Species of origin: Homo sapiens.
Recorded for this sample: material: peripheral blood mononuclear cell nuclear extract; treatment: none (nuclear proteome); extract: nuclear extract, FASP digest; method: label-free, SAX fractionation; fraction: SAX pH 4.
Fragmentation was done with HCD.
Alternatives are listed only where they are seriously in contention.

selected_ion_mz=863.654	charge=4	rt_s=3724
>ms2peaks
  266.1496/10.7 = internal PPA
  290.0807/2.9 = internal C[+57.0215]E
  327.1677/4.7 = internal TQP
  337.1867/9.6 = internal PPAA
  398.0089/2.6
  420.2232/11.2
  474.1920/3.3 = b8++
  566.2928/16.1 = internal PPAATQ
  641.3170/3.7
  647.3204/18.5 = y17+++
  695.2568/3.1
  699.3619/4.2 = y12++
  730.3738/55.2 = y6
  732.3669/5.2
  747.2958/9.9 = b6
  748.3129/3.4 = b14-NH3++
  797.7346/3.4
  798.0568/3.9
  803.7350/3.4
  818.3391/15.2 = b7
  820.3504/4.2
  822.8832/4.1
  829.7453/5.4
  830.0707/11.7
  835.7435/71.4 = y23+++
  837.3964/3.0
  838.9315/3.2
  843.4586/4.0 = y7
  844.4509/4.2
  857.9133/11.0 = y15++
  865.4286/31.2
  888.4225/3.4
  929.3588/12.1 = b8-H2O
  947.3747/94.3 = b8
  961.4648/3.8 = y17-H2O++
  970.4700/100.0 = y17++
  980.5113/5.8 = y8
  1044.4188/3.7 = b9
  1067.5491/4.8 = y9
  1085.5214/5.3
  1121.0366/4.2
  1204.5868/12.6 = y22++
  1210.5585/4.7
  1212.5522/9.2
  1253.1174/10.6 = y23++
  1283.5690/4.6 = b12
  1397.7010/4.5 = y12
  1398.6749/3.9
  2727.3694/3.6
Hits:
#1 KC[+57.0215]EAEEAEPPAATQPQTSETQTSHLPESERI | 90%
Modified residues: carbamidomethylation on C2; Theoretical neutral mass: 3450.5845 Da; Explained intensity: 78%; Bonds covered: 12 of 30; Protein match: Apoptotic chromatin condensation inducer in the nucleus (ACIN1, Q9UKV3); Residues: 732-762; Precursor neutral mass: 3450.587 Da; Residues the ladder does not order: K1-E6, P10-A12, T13-Q14, P15-Q16, T17-E19, T20-T22, P26-I31